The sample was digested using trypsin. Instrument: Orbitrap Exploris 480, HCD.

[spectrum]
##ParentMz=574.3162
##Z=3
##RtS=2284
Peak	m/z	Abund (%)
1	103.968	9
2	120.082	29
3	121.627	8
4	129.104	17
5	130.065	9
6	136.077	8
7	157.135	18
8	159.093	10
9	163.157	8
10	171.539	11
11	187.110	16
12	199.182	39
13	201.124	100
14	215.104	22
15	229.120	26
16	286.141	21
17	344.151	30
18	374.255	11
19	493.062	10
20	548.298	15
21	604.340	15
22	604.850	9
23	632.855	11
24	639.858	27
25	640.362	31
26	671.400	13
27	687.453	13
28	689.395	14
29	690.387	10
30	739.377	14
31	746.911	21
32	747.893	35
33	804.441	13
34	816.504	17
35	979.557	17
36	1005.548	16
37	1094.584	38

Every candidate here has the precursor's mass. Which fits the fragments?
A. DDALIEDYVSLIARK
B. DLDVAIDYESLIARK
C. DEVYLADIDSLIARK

B. b and y ions with a match: 2 for A, 11 for B and 4 for C.

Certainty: strong, 90%
Identified fragments: 129.104 [y1-H2O+] | 136.077 [imm. Y] | 187.110 [int. DV-CO] | 201.124 [a2+] | 215.104 [int. DV] | 229.120 [b2+] | 286.141 [int. DVA] | 344.151 [b3+] | 374.255 [y3+] | 604.340 [y10++] | 639.858 [y11++] | 640.362 [y11++ iso1] | 687.453 [y6+] | 689.395 [y12++] | 746.911 [y13++] | 816.504 [y7+] | 979.557 [y8+] | 1094.584 [y9+]